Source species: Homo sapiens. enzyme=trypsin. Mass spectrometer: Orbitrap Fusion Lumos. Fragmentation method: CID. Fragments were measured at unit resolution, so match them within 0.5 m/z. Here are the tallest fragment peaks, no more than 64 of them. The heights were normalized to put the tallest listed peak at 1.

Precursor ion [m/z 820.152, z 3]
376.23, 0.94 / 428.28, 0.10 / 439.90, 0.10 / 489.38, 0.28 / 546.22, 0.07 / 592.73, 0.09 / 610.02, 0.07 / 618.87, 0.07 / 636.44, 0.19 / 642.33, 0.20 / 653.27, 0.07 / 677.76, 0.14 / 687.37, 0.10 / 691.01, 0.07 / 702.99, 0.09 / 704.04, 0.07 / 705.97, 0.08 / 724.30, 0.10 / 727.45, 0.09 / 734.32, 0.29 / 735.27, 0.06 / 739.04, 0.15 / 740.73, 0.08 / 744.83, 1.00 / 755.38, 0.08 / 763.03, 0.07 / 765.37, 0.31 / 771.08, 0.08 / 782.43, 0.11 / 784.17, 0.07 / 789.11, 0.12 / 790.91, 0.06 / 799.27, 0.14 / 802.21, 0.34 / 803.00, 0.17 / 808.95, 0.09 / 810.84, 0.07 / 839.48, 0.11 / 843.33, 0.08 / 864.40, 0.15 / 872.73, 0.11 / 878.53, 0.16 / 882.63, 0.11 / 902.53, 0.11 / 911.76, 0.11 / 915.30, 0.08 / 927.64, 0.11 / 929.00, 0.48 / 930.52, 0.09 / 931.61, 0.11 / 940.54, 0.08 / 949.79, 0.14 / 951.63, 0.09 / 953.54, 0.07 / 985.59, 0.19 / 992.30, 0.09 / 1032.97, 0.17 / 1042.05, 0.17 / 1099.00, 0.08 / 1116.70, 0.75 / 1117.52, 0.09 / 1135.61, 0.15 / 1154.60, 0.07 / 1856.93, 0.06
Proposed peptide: IIPAIATTTATVSGLVALEM(+15.99)IK(+229.16), high
Intensity explained: 56% | Protein: Ubiquitin-like modifier-activating enzyme 6 (UBA6, A0AVT1) | Position in protein: 890-911 | Observed mass: 2457.434 Da
Peak identities:
376.23, 0.94 y1 / 428.28, 0.10 n/a / 439.90, 0.10 y5 2+ / 489.38, 0.28 y2 / 546.22, 0.07 n/a / 592.73, 0.09 n/a / 610.02, 0.07 y9 2+ / 618.87, 0.07 n/a / 636.44, 0.19 y3 / 642.33, 0.20 n/a / 653.27, 0.07 y10 2+ / 677.76, 0.14 n/a / 687.37, 0.10 n/a / 691.01, 0.07 n/a / 702.99, 0.09 y11 2+ / 704.04, 0.07 n/a / 705.97, 0.08 b15 2+ / 724.30, 0.10 n/a / 727.45, 0.09 n/a / 734.32, 0.29 n/a / 735.27, 0.06 n/a / 739.04, 0.15 n/a / 740.73, 0.08 n/a / 744.83, 1.00 y12-H2O 2+ or y12-NH3 2+ / 755.38, 0.08 b16 2+ / 763.03, 0.07 n/a / 765.37, 0.31 y4 / 771.08, 0.08 n/a / 782.43, 0.11 n/a / 784.17, 0.07 n/a / 789.11, 0.12 y13 2+ / 790.91, 0.06 b17 2+ / 799.27, 0.14 n/a / 802.21, 0.34 n/a / 803.00, 0.17 n/a / 808.95, 0.09 n/a / 810.84, 0.07 n/a / 839.48, 0.11 y14 2+ / 843.33, 0.08 n/a / 864.40, 0.15 b9-H2O / 872.73, 0.11 n/a / 878.53, 0.16 y5 / 882.63, 0.11 b9 / 902.53, 0.11 n/a / 911.76, 0.11 n/a / 915.30, 0.08 n/a / 927.64, 0.11 n/a / 929.00, 0.48 n/a / 930.52, 0.09 n/a / 931.61, 0.11 y6-H2O or y16-H2O 2+ / 940.54, 0.08 y16 2+ / 949.79, 0.14 y6 / 951.63, 0.09 n/a / 953.54, 0.07 b10 / 985.59, 0.19 b20 2+ / 992.30, 0.09 n/a / 1032.97, 0.17 y18 2+ or b21-H2O 2+ / 1042.05, 0.17 b21 2+ / 1099.00, 0.08 n/a / 1116.70, 0.75 y20 2+ / 1117.52, 0.09 n/a / 1135.61, 0.15 b12-H2O / 1154.60, 0.07 n/a / 1856.93, 0.06 n/a